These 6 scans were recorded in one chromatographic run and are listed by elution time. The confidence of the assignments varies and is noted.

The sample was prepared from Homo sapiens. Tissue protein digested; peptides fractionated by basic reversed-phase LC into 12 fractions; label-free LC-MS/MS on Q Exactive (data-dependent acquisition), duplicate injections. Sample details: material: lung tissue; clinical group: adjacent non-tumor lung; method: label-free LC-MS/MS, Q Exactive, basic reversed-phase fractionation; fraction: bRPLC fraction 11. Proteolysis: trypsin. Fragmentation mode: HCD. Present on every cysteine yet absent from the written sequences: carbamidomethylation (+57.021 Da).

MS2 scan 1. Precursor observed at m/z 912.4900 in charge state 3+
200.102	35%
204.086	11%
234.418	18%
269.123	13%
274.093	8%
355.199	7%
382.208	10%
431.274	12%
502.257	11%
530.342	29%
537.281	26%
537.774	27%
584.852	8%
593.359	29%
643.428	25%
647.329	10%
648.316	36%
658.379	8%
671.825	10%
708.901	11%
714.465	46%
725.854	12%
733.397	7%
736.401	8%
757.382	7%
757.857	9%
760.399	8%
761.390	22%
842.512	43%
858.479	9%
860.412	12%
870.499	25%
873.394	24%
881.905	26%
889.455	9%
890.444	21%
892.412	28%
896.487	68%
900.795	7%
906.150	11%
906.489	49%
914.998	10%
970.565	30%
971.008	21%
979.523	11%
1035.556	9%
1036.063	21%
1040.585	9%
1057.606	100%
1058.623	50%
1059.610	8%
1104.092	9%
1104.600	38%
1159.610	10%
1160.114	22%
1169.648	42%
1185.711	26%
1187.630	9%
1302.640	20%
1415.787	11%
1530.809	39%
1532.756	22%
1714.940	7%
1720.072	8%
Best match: QASIQHIQ[Deamidated]NAIDTEKSQQALVQKR 70%; QASIQHIQNAIDTEKSQQALVQKR via the M+1 peak 25%
Fragment assignments (best match):
200.102	35% b2
204.086	11% ?
234.418	18% ?
269.123	13% b3-H2O
274.093	8% ?
355.199	7% ?
382.208	10% b4-H2O
431.274	12% y3
502.257	11% b9-H2O++
530.342	29% y4
537.281	26% ?
537.774	27% b10-H2O++
584.852	8% y10-NH3++
593.359	29% y10++
643.428	25% y5
647.329	10% b6-H2O
648.316	36% b6-NH3
658.379	8% ?
671.825	10% ?
708.901	11% ?
714.465	46% y6
725.854	12% ?
733.397	7% ?
736.401	8% ?
757.382	7% ?
757.857	9% ?
760.399	8% b7-H2O
761.390	22% b7-NH3
842.512	43% y7
858.479	9% ?
860.412	12% ?
870.499	25% ?
873.394	24% ?
881.905	26% ?
889.455	9% b8-H2O
890.444	21% b8-NH3
892.412	28% ?
896.487	68% ?
900.795	7% ?
906.150	11% ?
906.489	49% prec-H2O+++
914.998	10% y16++
970.565	30% y8
971.008	21% y17-NH3++
979.523	11% y17++
1035.556	9% ?
1036.063	21% y18++
1040.585	9% y9-NH3
1057.606	100% y9
1058.623	50% ?
1059.610	8% ?
1104.092	9% ?
1104.600	38% y19++
1159.610	10% y20-H2O++
1160.114	22% y20-NH3++
1169.648	42% ?
1185.711	26% y10
1187.630	9% b11-H2O
1302.640	20% b12-H2O
1415.787	11% y12
1530.809	39% y13
1532.756	22% b14-H2O
1714.940	7% y15
1720.072	8% ?

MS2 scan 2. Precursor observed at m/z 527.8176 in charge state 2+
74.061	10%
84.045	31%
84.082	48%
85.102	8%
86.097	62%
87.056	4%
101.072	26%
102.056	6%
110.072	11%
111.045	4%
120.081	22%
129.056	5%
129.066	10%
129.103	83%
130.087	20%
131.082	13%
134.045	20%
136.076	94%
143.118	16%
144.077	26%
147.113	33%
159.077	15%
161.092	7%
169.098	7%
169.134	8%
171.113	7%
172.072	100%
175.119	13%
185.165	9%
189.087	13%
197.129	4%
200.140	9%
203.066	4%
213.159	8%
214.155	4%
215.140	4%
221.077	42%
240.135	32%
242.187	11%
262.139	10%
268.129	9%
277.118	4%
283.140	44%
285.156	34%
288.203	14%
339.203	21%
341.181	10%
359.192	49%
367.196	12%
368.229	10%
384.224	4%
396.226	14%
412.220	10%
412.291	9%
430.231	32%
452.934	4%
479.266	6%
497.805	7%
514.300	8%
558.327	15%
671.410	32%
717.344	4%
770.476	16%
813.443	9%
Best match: [Carbamyl]-QLVLKAPDK 99%
Fragment assignments:
74.061	10% ?
84.045	31% imm(Q-NH3)
84.082	48% imm(K-NH3)
85.102	8% ?
86.097	62% imm(L/I)
87.056	4% ?
101.072	26% imm(Q)
102.056	6% ?
110.072	11% ?
111.045	4% ?
120.081	22% ?
129.056	5% ?
129.066	10% ?
129.103	83% y1-H2O
130.087	20% y1-NH3
131.082	13% ?
134.045	20% ?
136.076	94% ?
143.118	16% ?
144.077	26% a1
147.113	33% y1
159.077	15% ?
161.092	7% ?
169.098	7% ?
169.134	8% ?
171.113	7% ?
172.072	100% b1
175.119	13% ?
185.165	9% ?
189.087	13% ?
197.129	4% ?
200.140	9% ?
203.066	4% ?
213.159	8% ?
214.155	4% ?
215.140	4% ?
221.077	42% ?
240.135	32% ?
242.187	11% ?
262.139	10% y2
268.129	9% b2-NH3
277.118	4% ?
283.140	44% ?
285.156	34% b2
288.203	14% ?
339.203	21% ?
341.181	10% y3-H2O
359.192	49% y3
367.196	12% b3-NH3
368.229	10% ?
384.224	4% b3
396.226	14% ?
412.220	10% y4-H2O
412.291	9% VLKA internal
430.231	32% y4
452.934	4% ?
479.266	6% ?
497.805	7% ?
514.300	8% ?
558.327	15% y5
671.410	32% y6
717.344	4% ?
770.476	16% y7
813.443	9% ?

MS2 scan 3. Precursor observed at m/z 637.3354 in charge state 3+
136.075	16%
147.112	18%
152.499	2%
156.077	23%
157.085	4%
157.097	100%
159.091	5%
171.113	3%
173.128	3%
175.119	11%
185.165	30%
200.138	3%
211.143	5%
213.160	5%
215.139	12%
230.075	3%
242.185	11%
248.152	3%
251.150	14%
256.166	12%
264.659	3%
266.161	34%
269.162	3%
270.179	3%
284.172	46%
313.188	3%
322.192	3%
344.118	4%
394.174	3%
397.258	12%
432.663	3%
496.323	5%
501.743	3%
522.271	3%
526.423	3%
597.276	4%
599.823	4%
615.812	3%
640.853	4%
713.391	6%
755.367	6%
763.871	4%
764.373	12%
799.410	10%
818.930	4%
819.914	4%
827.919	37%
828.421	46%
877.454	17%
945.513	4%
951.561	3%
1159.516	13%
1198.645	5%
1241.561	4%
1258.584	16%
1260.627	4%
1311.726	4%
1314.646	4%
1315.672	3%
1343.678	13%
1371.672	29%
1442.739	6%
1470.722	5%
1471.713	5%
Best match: [Carbamyl]-LVGGDNLCSGRLEVLHK 99%
Fragment assignments:
136.075	16% ?
147.112	18% y1
152.499	2% ?
156.077	23% ?
157.085	4% ?
157.097	100% b1
159.091	5% ?
171.113	3% ?
173.128	3% ?
175.119	11% ?
185.165	30% VL-CO internal
200.138	3% ?
211.143	5% ?
213.160	5% VL internal
215.139	12% ?
230.075	3% DN internal
242.185	11% ?
248.152	3% ?
251.150	14% LH internal
256.166	12% b2
264.659	3% ?
266.161	34% y2-H2O
269.162	3% ?
270.179	3% ?
284.172	46% y2
313.188	3% b3
322.192	3% ?
344.118	4% GGDN internal
394.174	3% ?
397.258	12% y3
432.663	3% ?
496.323	5% y4
501.743	3% ?
522.271	3% ?
526.423	3% ?
597.276	4% ?
599.823	4% y10++
615.812	3% ?
640.853	4% ?
713.391	6% y12++
755.367	6% ?
763.871	4% ?
764.373	12% ?
799.410	10% y14++
818.930	4% ?
819.914	4% ?
827.919	37% y15++
828.421	46% y15++ iso1
877.454	17% y16++
945.513	4% ?
951.561	3% y8
1159.516	13% ?
1198.645	5% y10
1241.561	4% ?
1258.584	16% ?
1260.627	4% ?
1311.726	4% y11
1314.646	4% ?
1315.672	3% ?
1343.678	13% ?
1371.672	29% ?
1442.739	6% ?
1470.722	5% ?
1471.713	5% ?

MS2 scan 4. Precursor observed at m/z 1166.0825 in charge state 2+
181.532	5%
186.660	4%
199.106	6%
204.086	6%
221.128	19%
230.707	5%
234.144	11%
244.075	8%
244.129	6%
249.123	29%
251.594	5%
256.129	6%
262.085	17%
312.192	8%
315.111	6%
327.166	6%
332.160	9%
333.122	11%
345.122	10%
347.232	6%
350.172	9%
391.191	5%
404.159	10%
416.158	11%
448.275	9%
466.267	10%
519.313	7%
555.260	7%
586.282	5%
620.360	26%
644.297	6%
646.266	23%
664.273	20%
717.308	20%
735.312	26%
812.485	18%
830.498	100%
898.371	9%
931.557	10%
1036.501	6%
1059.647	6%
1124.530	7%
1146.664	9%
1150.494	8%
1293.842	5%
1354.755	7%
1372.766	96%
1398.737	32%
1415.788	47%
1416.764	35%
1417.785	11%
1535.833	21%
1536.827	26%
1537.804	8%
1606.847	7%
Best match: [Carbamyl]-TFTCTAAYPESKTPLTATLSK 98%
Fragment assignments:
181.532	5% ?
186.660	4% ?
199.106	6% ?
204.086	6% ?
221.128	19% ?
230.707	5% ?
234.144	11% y2
244.075	8% ?
244.129	6% TAA internal
249.123	29% ?
251.594	5% ?
256.129	6% ?
262.085	17% ?
312.192	8% TPL internal
315.111	6% CTA-H2O internal
327.166	6% ?
332.160	9% AYP internal
333.122	11% CTA internal
345.122	10% ?
347.232	6% y3
350.172	9% ?
391.191	5% ?
404.159	10% CTAA internal
416.158	11% ?
448.275	9% y4
466.267	10% ?
519.313	7% y5
555.260	7% ?
586.282	5% ?
620.360	26% y6
644.297	6% ?
646.266	23% ?
664.273	20% ?
717.308	20% ?
735.312	26% ?
812.485	18% y8-H2O
830.498	100% y8
898.371	9% ?
931.557	10% y9
1036.501	6% ?
1059.647	6% y10
1124.530	7% ?
1146.664	9% y11
1150.494	8% ?
1293.842	5% ?
1354.755	7% y13-H2O
1372.766	96% y13
1398.737	32% ?
1415.788	47% ?
1416.764	35% ?
1417.785	11% ?
1535.833	21% y14
1536.827	26% y14 iso1
1537.804	8% ?
1606.847	7% y15

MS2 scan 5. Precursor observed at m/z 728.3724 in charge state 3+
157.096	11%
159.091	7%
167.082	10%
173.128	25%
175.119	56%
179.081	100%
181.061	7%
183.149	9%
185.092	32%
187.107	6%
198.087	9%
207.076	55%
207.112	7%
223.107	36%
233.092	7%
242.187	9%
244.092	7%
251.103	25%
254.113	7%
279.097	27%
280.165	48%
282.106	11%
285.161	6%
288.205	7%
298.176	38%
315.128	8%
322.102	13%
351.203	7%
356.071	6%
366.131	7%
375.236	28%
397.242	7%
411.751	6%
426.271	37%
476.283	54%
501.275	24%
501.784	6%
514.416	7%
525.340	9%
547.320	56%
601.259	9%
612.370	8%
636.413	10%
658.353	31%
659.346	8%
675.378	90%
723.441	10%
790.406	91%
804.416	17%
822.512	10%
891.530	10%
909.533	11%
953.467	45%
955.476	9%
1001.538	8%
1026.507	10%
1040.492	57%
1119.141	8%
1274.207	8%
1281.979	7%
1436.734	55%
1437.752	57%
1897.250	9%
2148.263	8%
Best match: [Carbamyl]-YDPSLKPLSVSYDQATSLR 99%
Fragment assignments:
157.096	11% PS-CO internal
159.091	7% ?
167.082	10% PS-H2O internal
173.128	25% ?
175.119	56% y1
179.081	100% a1
181.061	7% ?
183.149	9% ?
185.092	32% PS internal
187.107	6% SV internal
198.087	9% ?
207.076	55% b1
207.112	7% ?
223.107	36% SY-CO internal
233.092	7% SY-H2O internal
242.187	9% LK internal
244.092	7% DQ internal
251.103	25% SY internal
254.113	7% ?
279.097	27% YD internal
280.165	48% PSL-H2O internal
282.106	11% ?
285.161	6% ?
288.205	7% y2
298.176	38% PSL internal
315.128	8% DQA internal
322.102	13% b2
351.203	7% ?
356.071	6% ?
366.131	7% SYD internal
375.236	28% y3
397.242	7% PLSV internal
411.751	6% ?
426.271	37% PSLK internal
476.283	54% y4
501.275	24% ?
501.784	6% ?
514.416	7% ?
525.340	9% ?
547.320	56% y5
601.259	9% b5-H2O
612.370	8% ?
636.413	10% ?
658.353	31% y6-NH3
659.346	8% ?
675.378	90% y6
723.441	10% ?
790.406	91% y7
804.416	17% ?
822.512	10% ?
891.530	10% ?
909.533	11% ?
953.467	45% y8
955.476	9% ?
1001.538	8% ?
1026.507	10% ?
1040.492	57% y9
1119.141	8% ?
1274.207	8% ?
1281.979	7% ?
1436.734	55% y13
1437.752	57% ?
1897.250	9% ?
2148.263	8% ?

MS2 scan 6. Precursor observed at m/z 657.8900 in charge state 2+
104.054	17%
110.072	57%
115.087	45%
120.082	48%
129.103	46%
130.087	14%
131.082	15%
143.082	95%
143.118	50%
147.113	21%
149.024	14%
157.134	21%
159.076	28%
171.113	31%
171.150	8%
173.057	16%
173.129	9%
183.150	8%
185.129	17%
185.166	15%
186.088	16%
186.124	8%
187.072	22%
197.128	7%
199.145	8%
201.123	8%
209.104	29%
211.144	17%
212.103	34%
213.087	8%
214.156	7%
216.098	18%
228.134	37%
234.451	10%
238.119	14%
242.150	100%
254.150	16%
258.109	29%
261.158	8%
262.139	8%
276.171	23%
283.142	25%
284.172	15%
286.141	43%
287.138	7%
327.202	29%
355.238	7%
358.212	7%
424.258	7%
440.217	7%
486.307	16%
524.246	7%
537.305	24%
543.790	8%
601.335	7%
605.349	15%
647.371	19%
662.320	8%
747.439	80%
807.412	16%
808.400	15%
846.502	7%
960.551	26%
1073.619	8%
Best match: [Carbamyl]-VVINVPIFKDK 99%
Fragment assignments:
104.054	17% ?
110.072	57% ?
115.087	45% a1
120.082	48% imm(F)
129.103	46% y1-H2O
130.087	14% y1-NH3
131.082	15% ?
143.082	95% b1
143.118	50% ?
147.113	21% y1
149.024	14% ?
157.134	21% ?
159.076	28% ?
171.113	31% ?
171.150	8% ?
173.057	16% ?
173.129	9% ?
183.150	8% ?
185.129	17% ?
185.166	15% ?
186.088	16% ?
186.124	8% ?
187.072	22% ?
197.128	7% ?
199.145	8% ?
201.123	8% ?
209.104	29% ?
211.144	17% ?
212.103	34% ?
213.087	8% ?
214.156	7% a2
216.098	18% ?
228.134	37% ?
234.451	10% ?
238.119	14% ?
242.150	100% b2
254.150	16% ?
258.109	29% ?
261.158	8% ?
262.139	8% y2
276.171	23% ?
283.142	25% ?
284.172	15% ?
286.141	43% ?
287.138	7% ?
327.202	29% VIN internal
355.238	7% b3
358.212	7% PIF internal
424.258	7% INVP internal
440.217	7% ?
486.307	16% PIFK internal
524.246	7% ?
537.305	24% y4
543.790	8% ?
601.335	7% PIFKD internal
605.349	15% ?
647.371	19% ?
662.320	8% ?
747.439	80% y6
807.412	16% ?
808.400	15% ?
846.502	7% y7
960.551	26% y8
1073.619	8% y9